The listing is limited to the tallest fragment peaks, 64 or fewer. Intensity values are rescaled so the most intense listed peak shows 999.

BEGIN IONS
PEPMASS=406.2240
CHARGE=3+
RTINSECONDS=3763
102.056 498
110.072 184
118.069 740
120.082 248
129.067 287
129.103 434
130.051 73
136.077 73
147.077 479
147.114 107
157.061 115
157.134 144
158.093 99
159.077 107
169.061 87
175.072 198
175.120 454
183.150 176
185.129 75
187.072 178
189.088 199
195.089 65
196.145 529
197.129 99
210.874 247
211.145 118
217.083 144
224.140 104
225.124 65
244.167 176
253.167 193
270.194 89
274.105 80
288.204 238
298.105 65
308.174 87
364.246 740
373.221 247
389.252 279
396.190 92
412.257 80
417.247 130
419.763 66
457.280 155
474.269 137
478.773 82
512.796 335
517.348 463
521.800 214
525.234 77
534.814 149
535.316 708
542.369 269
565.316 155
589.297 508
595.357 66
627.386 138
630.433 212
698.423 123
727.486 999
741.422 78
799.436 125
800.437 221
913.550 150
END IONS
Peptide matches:
#1 SSEGEPLKTLR: very high
Mods: none
Elemental formula: C51H89N15O19
Error: +3.5 ppm
Matched intensity: 42%
Bond coverage: 9 of 10
Residues whose order the peaks leave open: G4-E5
Assignments:
102.056 Imm-E
147.077 a2+
157.061 b2-H2O+
158.093 y1-NH3+
175.072 b2+
175.120 y1+
270.194 y2-H2O+
274.105 int. SEG
288.204 y2+
364.246 y6++
389.252 y3+
419.763 y7-H2O++
457.280 y8++
512.796 y9-H2O++
517.348 y4+
521.800 y9++
565.316 y10++
630.433 y5+
727.486 y6+
913.550 y8+

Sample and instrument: The sample originates from Drosophila melanogaster. The protease used was trypsin. Fragmentation type: HCD.